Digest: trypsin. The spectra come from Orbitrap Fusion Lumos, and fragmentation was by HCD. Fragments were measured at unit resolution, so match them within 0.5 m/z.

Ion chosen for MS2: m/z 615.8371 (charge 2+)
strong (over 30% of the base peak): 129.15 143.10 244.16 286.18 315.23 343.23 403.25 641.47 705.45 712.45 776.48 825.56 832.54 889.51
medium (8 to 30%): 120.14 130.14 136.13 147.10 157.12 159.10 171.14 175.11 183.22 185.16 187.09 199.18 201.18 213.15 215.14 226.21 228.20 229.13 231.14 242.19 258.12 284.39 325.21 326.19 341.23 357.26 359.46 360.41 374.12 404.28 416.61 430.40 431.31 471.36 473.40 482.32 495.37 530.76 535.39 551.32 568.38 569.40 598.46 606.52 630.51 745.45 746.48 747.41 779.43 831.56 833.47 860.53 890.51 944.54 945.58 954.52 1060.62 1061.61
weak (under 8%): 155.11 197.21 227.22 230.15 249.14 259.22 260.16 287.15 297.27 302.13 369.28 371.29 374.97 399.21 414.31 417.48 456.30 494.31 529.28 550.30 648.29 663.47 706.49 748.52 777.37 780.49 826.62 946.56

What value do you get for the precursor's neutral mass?
1229.660 Da [(m/z − 1.00728) × 2].

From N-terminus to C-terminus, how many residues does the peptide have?
It has 11 residues.

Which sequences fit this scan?
GLDISDVDKLR
Probability: 0.99
Other candidates: n/a

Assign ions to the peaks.
a2 at 143.10; y1-H2O at 157.12; b2 at 171.14; y1 at 175.11; a3 at 258.12; b3 at 286.18; a4 at 371.29; b4 at 399.21; y8++ at 473.40; y5 at 630.51; y6 at 745.45; y6 13C at 746.48; y7 at 832.54; y7 13C at 833.47; y8 at 945.58; y8 13C at 946.56; y9 at 1060.62; y9 13C at 1061.61

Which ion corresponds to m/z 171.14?
The identity of the m/z 171.14 peak is b2: the first 2 residues (GL), charge 1+.

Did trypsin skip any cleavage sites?
1 missed: after K9.

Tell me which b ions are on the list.
b2, b3 and b4.

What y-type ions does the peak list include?
y1, y5, y6, y7, y8 and y9.